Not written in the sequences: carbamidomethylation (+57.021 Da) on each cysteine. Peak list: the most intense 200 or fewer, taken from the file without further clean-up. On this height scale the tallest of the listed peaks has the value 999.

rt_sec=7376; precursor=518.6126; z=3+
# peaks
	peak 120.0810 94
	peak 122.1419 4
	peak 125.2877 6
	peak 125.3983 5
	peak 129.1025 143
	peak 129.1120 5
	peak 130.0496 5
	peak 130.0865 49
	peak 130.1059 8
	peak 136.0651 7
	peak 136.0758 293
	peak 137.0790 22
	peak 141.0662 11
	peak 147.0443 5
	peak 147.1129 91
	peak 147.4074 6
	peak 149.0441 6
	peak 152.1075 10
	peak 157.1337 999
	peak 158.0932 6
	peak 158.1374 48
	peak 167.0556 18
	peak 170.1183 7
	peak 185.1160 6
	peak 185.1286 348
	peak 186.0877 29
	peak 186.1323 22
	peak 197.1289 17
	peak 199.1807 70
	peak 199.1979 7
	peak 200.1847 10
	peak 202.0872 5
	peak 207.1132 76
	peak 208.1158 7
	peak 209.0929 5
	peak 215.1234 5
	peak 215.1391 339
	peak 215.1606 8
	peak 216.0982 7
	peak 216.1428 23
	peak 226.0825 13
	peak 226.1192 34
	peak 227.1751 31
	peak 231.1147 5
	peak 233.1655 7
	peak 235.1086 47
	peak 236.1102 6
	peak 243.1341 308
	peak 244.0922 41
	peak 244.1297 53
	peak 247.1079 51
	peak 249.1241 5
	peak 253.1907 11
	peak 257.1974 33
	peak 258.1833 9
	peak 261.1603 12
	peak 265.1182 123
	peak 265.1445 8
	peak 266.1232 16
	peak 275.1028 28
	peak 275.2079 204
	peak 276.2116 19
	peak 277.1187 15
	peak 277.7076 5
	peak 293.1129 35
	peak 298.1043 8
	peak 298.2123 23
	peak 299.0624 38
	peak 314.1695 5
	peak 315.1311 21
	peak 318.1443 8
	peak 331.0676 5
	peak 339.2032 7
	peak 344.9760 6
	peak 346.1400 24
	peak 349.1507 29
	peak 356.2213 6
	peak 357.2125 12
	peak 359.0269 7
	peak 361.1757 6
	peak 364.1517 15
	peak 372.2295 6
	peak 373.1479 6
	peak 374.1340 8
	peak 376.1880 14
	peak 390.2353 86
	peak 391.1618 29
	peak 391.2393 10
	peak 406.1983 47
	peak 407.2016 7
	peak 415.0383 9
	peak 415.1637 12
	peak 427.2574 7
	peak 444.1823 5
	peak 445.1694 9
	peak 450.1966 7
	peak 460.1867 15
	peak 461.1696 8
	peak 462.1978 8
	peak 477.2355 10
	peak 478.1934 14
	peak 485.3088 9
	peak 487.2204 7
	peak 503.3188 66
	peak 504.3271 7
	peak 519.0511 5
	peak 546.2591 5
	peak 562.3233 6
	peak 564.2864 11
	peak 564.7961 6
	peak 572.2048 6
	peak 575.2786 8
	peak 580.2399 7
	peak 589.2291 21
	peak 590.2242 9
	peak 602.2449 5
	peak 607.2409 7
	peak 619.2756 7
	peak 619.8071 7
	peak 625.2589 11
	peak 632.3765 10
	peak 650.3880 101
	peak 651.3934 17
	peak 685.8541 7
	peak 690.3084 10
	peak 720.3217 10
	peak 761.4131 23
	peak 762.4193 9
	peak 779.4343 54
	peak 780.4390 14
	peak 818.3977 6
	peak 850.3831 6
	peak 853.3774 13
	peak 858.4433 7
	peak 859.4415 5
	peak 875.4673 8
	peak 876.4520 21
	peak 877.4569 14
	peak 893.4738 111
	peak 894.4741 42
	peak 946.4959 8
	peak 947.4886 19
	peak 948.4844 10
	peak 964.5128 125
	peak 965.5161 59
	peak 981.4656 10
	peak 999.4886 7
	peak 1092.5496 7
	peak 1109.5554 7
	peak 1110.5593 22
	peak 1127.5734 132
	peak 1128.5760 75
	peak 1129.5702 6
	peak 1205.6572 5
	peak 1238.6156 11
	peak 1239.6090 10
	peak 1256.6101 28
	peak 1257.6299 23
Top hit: ALLEYANEFLDKK
Match probability: 99%
Chemical formula: C72H112N16O22
Monoisotopic mass: 1552.8137 Da
Precursor error: +1.5 ppm
Explained intensity: 88%
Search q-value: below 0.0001
Source protein: Uncharacterized protein (LtaPh_2409100, A0A640KI98)
Organism: Leishmania tarentolae
Observed mass: 1552.816 Da
Peaks accounted for: y1 147.1129, y2 275.2079, y3 390.2353, y4 503.3188, y5 650.3880, y6 779.4343, y7 893.4738, y8 964.5128, y9 1127.5734, y9^2+ 564.2864, y10 1256.6101, b2 185.1286, b3 298.2123, b4 427.2574, y1-H2O 129.1025, y1-NH3 130.0865, y2-H2O 257.1974, y2-NH3 258.1833, y4-H2O 485.3088, y5-H2O 632.3765, y6-H2O 761.4131, y7-H2O 875.4673, y7-NH3 876.4520, y8-H2O 946.4959, y8-NH3 947.4886, y9-H2O 1109.5554, y10-H2O 1238.6156, y10-H2O^2+ 619.8071, a2 157.1337, internal AN-CO 158.0932, internal AN 186.0877, internal LL-CO 199.1807, internal YA-CO 207.1132, internal LE-CO 215.1391, internal NE-CO 216.0982, internal NE-H2O 226.0825, internal LL 227.1751, internal FL-CO 233.1655, internal YA 235.1086, internal LE 243.1341, internal NE 244.0922, internal DK 244.1297, internal EF-CO 249.1241, internal FL 261.1603, internal EY-CO 265.1182, internal EY-H2O 275.1028, internal EF 277.1187, internal EY 293.1129, internal ANE 315.1311, internal EYA-H2O 346.1400, internal YAN 349.1507, internal LLE 356.2213, internal LDK 357.2125, internal EYA 364.1517, internal NEF-H2O 373.1479, internal FLD 376.1880, internal NEF 391.1618, internal LEY 406.1983, internal ANEF 462.1978, internal LEYA 477.2355, internal EYAN 478.1934, F immonium 120.0810, Y immonium 136.0758, Y immonium 13C 137.0790, a2 13C 158.1374, b2 13C 186.1323, internal LL-CO 13C 200.1847, internal YA-CO 13C 208.1158, internal LE-CO 13C 216.1428, internal YA 13C 236.1102, internal EY-CO 13C 266.1232, y2 13C 276.2116, y3 13C 391.2393, internal LEY 13C 407.2016, y4 13C 504.3271, y5 13C 651.3934, y6-H2O 13C 762.4193, y6 13C 780.4390, y7-NH3 13C 877.4569, y7 13C 894.4741, y8-NH3 13C 948.4844, y8 13C 965.5161, y9 13C 1128.5760, y9 13C2 1129.5702, y10-H2O 13C 1239.6090

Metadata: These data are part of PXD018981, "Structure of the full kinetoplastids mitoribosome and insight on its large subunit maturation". Species in the dataset: Leishmania tarentolae and Trypanosoma cruzi cruzi. Proteins precipitated in cold ammonium acetate/methanol, digested with trypsin, analysed by nanoLC-MS/MS on a Q Exactive Plus with EASY-nanoLC 1000, label-free. Proteins were digested with trypsin. Peptides were fragmented with HCD.